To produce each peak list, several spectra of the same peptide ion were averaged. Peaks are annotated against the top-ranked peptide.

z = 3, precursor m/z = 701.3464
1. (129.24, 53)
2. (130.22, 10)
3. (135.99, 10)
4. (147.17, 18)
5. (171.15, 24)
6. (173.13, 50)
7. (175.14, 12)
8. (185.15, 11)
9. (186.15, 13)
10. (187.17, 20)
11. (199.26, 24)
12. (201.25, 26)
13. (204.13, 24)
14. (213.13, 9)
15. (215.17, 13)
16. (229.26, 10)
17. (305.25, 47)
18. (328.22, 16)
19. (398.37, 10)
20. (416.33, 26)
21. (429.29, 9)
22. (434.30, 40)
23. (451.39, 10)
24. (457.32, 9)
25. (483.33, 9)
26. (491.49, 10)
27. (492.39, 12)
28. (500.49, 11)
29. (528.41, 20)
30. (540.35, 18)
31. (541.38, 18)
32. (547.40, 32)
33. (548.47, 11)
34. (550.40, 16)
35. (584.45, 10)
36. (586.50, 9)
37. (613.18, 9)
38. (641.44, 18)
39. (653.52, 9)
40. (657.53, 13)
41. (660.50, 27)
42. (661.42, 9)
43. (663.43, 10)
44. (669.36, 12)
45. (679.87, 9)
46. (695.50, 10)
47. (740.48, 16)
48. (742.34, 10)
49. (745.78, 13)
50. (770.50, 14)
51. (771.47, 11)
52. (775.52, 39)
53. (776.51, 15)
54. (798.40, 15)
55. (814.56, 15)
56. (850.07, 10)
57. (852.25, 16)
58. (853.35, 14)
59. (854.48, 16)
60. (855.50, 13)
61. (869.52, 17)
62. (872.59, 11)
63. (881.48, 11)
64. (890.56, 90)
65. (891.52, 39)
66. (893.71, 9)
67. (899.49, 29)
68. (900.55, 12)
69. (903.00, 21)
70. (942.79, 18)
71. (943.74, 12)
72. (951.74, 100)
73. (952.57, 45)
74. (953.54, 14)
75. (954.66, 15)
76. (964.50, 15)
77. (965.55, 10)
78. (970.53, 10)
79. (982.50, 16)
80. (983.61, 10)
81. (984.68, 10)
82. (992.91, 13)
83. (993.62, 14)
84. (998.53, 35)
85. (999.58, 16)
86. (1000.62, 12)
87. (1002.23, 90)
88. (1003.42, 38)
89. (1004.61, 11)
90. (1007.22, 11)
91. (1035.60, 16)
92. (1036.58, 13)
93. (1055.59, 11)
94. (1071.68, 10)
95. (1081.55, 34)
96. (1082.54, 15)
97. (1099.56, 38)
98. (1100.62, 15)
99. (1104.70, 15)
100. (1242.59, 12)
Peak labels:
y1: 147.17
y2: 204.13
y3: 305.25
y4: 434.30
y5: 547.40
y6: 660.50
y7: 775.52
y8: 890.56
y10: 1104.70
y17²⁺: 951.74
y18²⁺: 1002.23
b2: 201.25
b5: 528.41
b7: 740.48
b8: 869.52
b9: 998.53
b10: 1099.56
b10²⁺: 550.40
b16²⁺: 899.49
y1-H2O: 129.24
y4-H2O: 416.33
b10-H2O: 1081.55
a2: 173.13
y5 M+1: 548.47
y6 M+1: 661.42
y7 M+1: 776.51
y8 M+1: 891.52
b9 M+1: 999.58
b10-H2O M+1: 1082.54
b10 M+1: 1100.62
Candidates, best first:
- VTGNRPDEETIDDLIETGK 99%
Modifications: none | Calculated monoisotopic mass: 2101.0175 Da | Bond coverage: 15 of 18 | Stretches of unproven order: G3-R5, P6-D7

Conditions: Source organism: Zea mays. These are HCD spectra. Expect fragment mass errors of up to 0.5 m/z.